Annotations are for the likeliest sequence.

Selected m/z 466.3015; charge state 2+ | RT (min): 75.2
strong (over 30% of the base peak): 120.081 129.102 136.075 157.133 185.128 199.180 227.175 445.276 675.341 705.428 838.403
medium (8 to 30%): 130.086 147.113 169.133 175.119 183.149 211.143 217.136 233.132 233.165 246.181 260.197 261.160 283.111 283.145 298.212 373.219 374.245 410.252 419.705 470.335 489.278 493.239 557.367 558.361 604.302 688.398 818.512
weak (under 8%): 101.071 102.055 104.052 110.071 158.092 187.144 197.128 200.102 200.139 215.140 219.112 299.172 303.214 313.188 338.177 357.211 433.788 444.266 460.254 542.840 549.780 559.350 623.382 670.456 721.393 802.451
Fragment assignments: 199.180 (a2); 705.428 (y6); 120.081 (immonium F); 129.102 (y1-H2O); 227.175 (b2); 445.276 (y4); 558.361 (b5); 233.165 (int. LF-CO); 147.113 (y1); 261.160 (int. LF); 818.512 (y7); 130.086 (y1-NH3); 374.245 (b3); 688.398 (y6-NH3); 246.181 (y2); 460.254 (int. FIAQ); 200.102 (int. AQ); 101.071 (immonium Q); 299.172 (int. AQV); 313.188 (int. IAQ); 357.211 (y3-NH3)
Suggested sequence: LLFIAQVK
Probability correct: 99%
Modified residues: none
Chemical formula: C46H78N10O10
Error: -1.9 ppm
Intensity explained: 55%
Observed mass: 930.588 Da
Further peaks fit a co-eluting peptide: IALLFYADGEKR (3+, m/z 465.92): 175.119 (y1); 185.128 (b2); 298.212 (b3); 303.214 (y2); 489.278 (y4); 604.302 (y5); 675.341 (y6); 838.403 (y7)

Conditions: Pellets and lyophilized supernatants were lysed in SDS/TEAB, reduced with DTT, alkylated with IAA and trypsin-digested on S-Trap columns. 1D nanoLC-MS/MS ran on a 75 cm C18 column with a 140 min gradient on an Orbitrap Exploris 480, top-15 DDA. Protease for the digest: trypsin. Spectra were acquired by HCD fragmentation; the instrument was Orbitrap Exploris 480.